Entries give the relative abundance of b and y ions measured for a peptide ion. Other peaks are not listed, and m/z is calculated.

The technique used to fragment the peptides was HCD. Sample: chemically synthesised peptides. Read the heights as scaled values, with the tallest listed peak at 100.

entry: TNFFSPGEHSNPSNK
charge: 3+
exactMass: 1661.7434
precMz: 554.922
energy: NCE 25
mz: [147.113, 216.098, 261.156, 363.166, 392.191, 445.241, 485.223, 510.235, 533.749, 559.283, 577.265, 646.315, 650.799, 724.334, 781.355, 783.374, 1066.491, 1153.523]
i: [2.3, 55.2, 0.9, 15.4, 0.8, 5.8, 4.6, 2.0, 66.8, 2.1, 100.0, 4.4, 60.5, 90.2, 5.6, 4.2, 9.1, 3.2]
label: ["y1", "b2", "y2", "b3", "y7^2+", "y4", "y9^2+", "b4", "y10^2+", "y5", "y11^2+", "y6", "y12^2+", "y13^2+", "y14^2+", "y7", "y10", "y11"]

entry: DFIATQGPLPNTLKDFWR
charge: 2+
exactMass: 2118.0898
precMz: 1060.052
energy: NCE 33
mz: [175.119, 263.103, 361.198, 376.187, 447.224, 508.267, 548.271, 588.812, 623.294, 676.330, 693.880, 722.391, 733.352, 751.389, 786.420, 830.404, 836.944, 864.473, 872.462, 929.005, 943.488, 965.520, 1002.539, 1079.563, 1176.616, 1289.700, 1386.753, 1443.774, 1571.833, 1672.881, 1743.918]
i: [17.5, 100.0, 12.2, 82.0, 39.3, 56.9, 14.8, 33.1, 25.1, 3.0, 8.1, 27.1, 13.3, 21.3, 7.2, 2.7, 22.0, 15.7, 18.5, 6.9, 1.0, 9.2, 4.7, 6.7, 98.4, 4.6, 49.8, 67.0, 9.7, 6.7, 5.8]
label: ["y1", "b2", "y2", "b3", "b4", "y3", "b5", "y9^2+", "y4", "b6", "y11^2+", "y12^2+", "b7", "y5", "y13^2+", "b8", "y14^2+", "y6", "y15^2+", "y16^2+", "b9", "y7", "y17^2+", "y8", "y9", "y10", "y11", "y12", "y13", "y14", "y15"]

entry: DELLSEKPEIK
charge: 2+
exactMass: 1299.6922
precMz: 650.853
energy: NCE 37
mz: [147.113, 245.077, 260.197, 307.697, 358.161, 389.239, 415.735, 471.245, 472.277, 486.292, 528.819, 558.277, 593.340, 614.387, 687.320, 743.430, 830.462, 912.467, 943.546, 1041.510, 1056.630, 1154.594]
i: [10.6, 100.0, 20.7, 0.1, 22.4, 1.7, 3.3, 1.6, 3.1, 45.9, 1.2, 0.6, 0.1, 8.1, 0.2, 3.0, 16.8, 0.2, 8.0, 0.6, 1.7, 0.2]
label: ["y1", "b2", "y2", "y5^2+", "b3", "y3", "y7^2+", "b4", "y8^2+", "y4", "y9^2+", "b5", "y10^2+", "y5", "b6", "y6", "y7", "b8", "y8", "b9", "y9", "b10"]

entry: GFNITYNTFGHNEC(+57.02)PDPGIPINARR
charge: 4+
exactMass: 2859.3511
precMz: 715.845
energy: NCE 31
mz: [175.119, 205.097, 319.140, 363.722, 432.224, 497.301, 533.272, 582.622, 603.341, 683.356, 684.334, 722.348, 726.437, 747.878, 776.703, 804.899, 873.429, 886.094, 901.939, 975.474, 993.595, 1025.997, 1083.019, 1164.551, 1215.074]
i: [7.1, 8.9, 12.5, 13.5, 1.6, 100.0, 2.6, 1.4, 2.8, 6.8, 4.0, 4.8, 4.9, 2.4, 5.4, 3.2, 2.9, 1.6, 6.6, 5.4, 10.3, 2.9, 4.1, 1.4, 1.7]
label: ["y1", "b2", "b3", "y6^2+", "b4", "y9^2+", "b5", "y15^3+", "y11^2+", "y12^2+", "y18^3+", "y19^3+", "y6", "y13^2+", "y20^3+", "y14^2+", "y15^2+", "y23^3+", "y16^2+", "y17^2+", "y9", "y18^2+", "y19^2+", "y20^2+", "y21^2+"]

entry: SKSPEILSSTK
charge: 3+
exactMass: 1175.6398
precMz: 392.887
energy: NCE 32
mz: [147.113, 216.134, 248.160, 265.134, 268.158, 303.166, 335.193, 400.219, 422.225, 437.748, 529.262, 535.309, 642.346, 648.393]
i: [93.2, 34.7, 59.6, 6.9, 3.1, 12.0, 31.1, 8.8, 100.0, 2.7, 39.2, 59.2, 16.4, 17.3]
label: ["y1", "b2", "y2", "b5^2+", "y5^2+", "b3", "y3", "b4", "y4", "y8^2+", "b5", "y5", "b6", "y6"]

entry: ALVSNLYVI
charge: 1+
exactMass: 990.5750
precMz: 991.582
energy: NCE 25
mz: [185.128, 284.197, 371.229, 394.234, 485.272, 598.356, 708.393, 761.419, 860.488]
i: [6.0, 13.6, 4.4, 3.1, 23.3, 100.0, 3.8, 94.7, 54.6]
label: ["b2", "b3", "b4", "y3", "b5", "b6", "y6", "b7", "b8"]

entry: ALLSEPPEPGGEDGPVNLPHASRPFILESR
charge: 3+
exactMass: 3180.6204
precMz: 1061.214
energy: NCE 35
mz: [175.119, 185.128, 262.151, 298.213, 385.245, 391.194, 504.278, 552.812, 588.330, 617.362, 656.860, 705.386, 761.928, 818.950, 861.483, 868.484, 917.010, 945.521, 1003.034, 1067.556, 1096.066, 1104.616, 1124.577, 1173.104, 1237.625, 1286.151, 1334.677, 1409.765, 1890.034]
i: [13.9, 36.9, 47.8, 8.5, 3.4, 2.9, 4.8, 1.2, 1.4, 2.3, 2.0, 21.7, 6.5, 7.1, 19.3, 1.5, 7.9, 100.0, 9.2, 2.1, 6.2, 1.3, 7.2, 35.6, 2.5, 6.8, 12.2, 2.6, 1.7]
label: ["y1", "b2", "y2", "b3", "b4", "y3", "y4", "y9^2+", "y10^2+", "y5", "y11^2+", "y12^2+", "y13^2+", "y14^2+", "y7", "y15^2+", "y16^2+", "y17^2+", "y18^2+", "y19^2+", "y20^2+", "y9", "y21^2+", "y22^2+", "y23^2+", "y24^2+", "y25^2+", "y12", "y17"]

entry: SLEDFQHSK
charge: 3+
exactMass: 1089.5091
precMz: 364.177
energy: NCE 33
mz: [147.113, 186.106, 201.123, 234.145, 323.669, 371.204, 381.182, 499.262, 646.331, 761.358, 890.400]
i: [60.8, 3.1, 27.7, 89.8, 19.3, 100.0, 11.6, 24.0, 36.0, 29.7, 7.1]
label: ["y1", "y3^2+", "b2", "y2", "y5^2+", "y3", "y6^2+", "y4", "y5", "y6", "y7"]

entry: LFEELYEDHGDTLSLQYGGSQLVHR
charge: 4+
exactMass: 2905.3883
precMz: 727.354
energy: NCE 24
mz: [175.119, 261.160, 312.178, 370.214, 390.202, 398.725, 411.246, 427.236, 486.600, 508.767, 519.245, 520.283, 524.330, 572.797, 623.318, 629.339, 632.329, 652.389, 661.661, 672.855, 704.675, 725.312, 729.397, 739.421, 759.029, 779.920, 781.854, 795.392, 796.442, 796.724, 825.370, 839.738, 853.464, 865.945, 882.753, 924.435, 931.775, 934.474, 945.941, 991.988, 1016.527, 1056.509, 1138.041, 1144.586, 1194.583, 1259.104]
i: [4.1, 32.8, 4.8, 0.3, 6.1, 1.4, 2.9, 3.0, 0.5, 7.2, 5.3, 0.6, 2.3, 4.4, 1.4, 2.9, 2.6, 1.5, 2.4, 4.6, 4.2, 1.5, 0.9, 1.4, 20.4, 2.2, 0.9, 0.6, 4.2, 13.3, 1.8, 24.4, 14.9, 3.0, 100.0, 0.8, 24.9, 2.1, 0.9, 2.2, 10.3, 2.0, 1.6, 2.8, 0.5, 0.5]
label: ["y1", "b2", "y2", "y6^2+", "b3", "y7^2+", "y3", "y8^2+", "y13^3+", "y9^2+", "b4", "y14^3+", "y4", "y10^2+", "y17^3+", "y11^2+", "b5", "y5", "y18^3+", "y12^2+", "y19^3+", "b12^2+", "y13^2+", "y6", "y20^3+", "y14^2+", "b13^2+", "b6", "y7", "y21^3+", "b14^2+", "y22^3+", "y8", "y16^2+", "y23^3+", "b7", "y24^3+", "y17^2+", "b16^2+", "y18^2+", "y9", "y19^2+", "y20^2+", "y10", "y21^2+", "y22^2+"]

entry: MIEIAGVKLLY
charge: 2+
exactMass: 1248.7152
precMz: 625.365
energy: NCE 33
mz: [182.081, 245.132, 295.165, 374.174, 478.286, 487.258, 536.344, 558.296, 615.317, 635.413, 692.434, 714.385, 763.471, 842.480, 876.555, 955.565, 1005.598, 1068.649, 1118.682]
i: [48.7, 94.7, 11.8, 100.0, 1.8, 13.0, 38.8, 4.4, 5.6, 7.8, 29.4, 13.2, 44.5, 4.2, 23.9, 35.7, 35.8, 8.7, 4.0]
label: ["y1", "b2", "y2", "b3", "b9^2+", "b4", "y4", "b5", "b6", "y5", "y6", "b7", "y7", "b8", "y8", "b9", "y9", "b10", "y10"]

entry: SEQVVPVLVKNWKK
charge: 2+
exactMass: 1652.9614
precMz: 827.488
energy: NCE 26
mz: [147.113, 217.082, 275.208, 345.140, 444.209, 543.277, 556.353, 575.330, 605.887, 640.330, 655.421, 703.425, 719.451, 754.435, 802.493, 915.577, 1111.699, 1210.767, 1309.835]
i: [3.2, 4.3, 2.0, 34.5, 50.3, 22.9, 8.8, 3.0, 5.9, 2.1, 2.9, 3.0, 10.3, 2.4, 2.9, 4.0, 100.0, 14.7, 4.0]
label: ["y1", "b2", "y2", "b3", "b4", "b5", "y9^2+", "y4", "y10^2+", "b6", "y11^2+", "y5", "y12^2+", "b13^2+", "y6", "y7", "y9", "y10", "y11"]

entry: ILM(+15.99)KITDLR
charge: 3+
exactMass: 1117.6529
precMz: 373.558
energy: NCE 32
mz: [175.119, 202.119, 227.175, 288.203, 308.199, 373.232, 403.230, 446.750, 502.306, 503.292, 504.278, 617.362, 745.457, 892.492]
i: [38.5, 1.1, 13.0, 100.0, 1.8, 12.0, 16.8, 20.6, 3.3, 9.0, 76.3, 85.9, 68.6, 1.1]
label: ["y1", "y3^2+", "b2", "y2", "b5^2+", "y6^2+", "y3", "y7^2+", "b4", "y8^2+", "y4", "y5", "y6", "y7"]